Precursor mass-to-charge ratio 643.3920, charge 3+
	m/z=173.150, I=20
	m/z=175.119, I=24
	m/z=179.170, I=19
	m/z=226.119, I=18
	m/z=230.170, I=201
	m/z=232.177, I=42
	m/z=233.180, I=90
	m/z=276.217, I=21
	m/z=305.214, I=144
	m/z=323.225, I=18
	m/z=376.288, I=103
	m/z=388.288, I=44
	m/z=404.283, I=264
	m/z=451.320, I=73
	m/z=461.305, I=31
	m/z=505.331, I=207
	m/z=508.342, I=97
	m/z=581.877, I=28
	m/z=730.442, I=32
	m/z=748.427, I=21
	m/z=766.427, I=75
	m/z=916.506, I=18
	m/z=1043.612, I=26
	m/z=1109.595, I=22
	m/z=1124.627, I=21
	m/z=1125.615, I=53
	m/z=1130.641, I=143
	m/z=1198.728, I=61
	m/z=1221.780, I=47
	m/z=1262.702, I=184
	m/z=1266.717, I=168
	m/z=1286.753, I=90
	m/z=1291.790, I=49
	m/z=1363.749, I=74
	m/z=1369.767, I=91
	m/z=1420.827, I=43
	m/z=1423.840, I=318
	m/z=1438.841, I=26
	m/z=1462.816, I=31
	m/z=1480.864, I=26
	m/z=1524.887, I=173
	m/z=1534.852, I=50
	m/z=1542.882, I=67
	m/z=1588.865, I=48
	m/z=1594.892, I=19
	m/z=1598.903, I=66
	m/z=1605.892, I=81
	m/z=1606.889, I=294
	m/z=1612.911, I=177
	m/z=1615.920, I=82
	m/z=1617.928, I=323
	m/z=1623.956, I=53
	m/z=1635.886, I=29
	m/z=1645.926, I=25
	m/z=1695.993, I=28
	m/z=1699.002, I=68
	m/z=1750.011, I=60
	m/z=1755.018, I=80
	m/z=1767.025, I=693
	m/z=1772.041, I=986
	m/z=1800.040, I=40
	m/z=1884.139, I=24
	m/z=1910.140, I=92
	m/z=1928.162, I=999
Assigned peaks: {"intact tag": 305.21, "a1": 376.29, "b1": 404.28, "y1": 451.32, "b2": 505.33, "y2": 508.34, "b5(2+)": 581.88, "b4": 730.44, "y4": 766.43, "internal-PQK(+304.21)EE": 916.51, "y5": 1198.73, "b6": 1291.79, "b7": 1420.83, "y7": 1423.84, "y8": 1524.89, "p": 1928.16}
Top candidate: (+304.21)-VTPQK(+304.21)EEGK(+304.21)
Certainty: secure
Modified residues: a TMTpro tag on the N-terminus, a TMTpro tag on K5 and a TMTpro tag on K9
Molecular formula: C67[13C]21H149N15[15N]6O25
Mass error: -1.0 ppm
Explained intensity: 35%
Bond coverage: 7 of 8
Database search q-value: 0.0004
From protein: Dynactin subunit 4 (DCTN4, A0A9F2N717)
Position in protein: 434-442
Organism: Python bivittatus
Neutral mass: 1927.154 Da

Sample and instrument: Material from Python bivittatus was analysed. Sample conditions: material: heart ventricle tissue; mixed: pooled feeding timepoints (TMT multiplex). Proteolysis: trypsin. Tandem mass spectra were obtained on Q Exactive HF-X. Peaks come from MaxQuant's processed lists, in which most multiply charged fragments are given as 1+.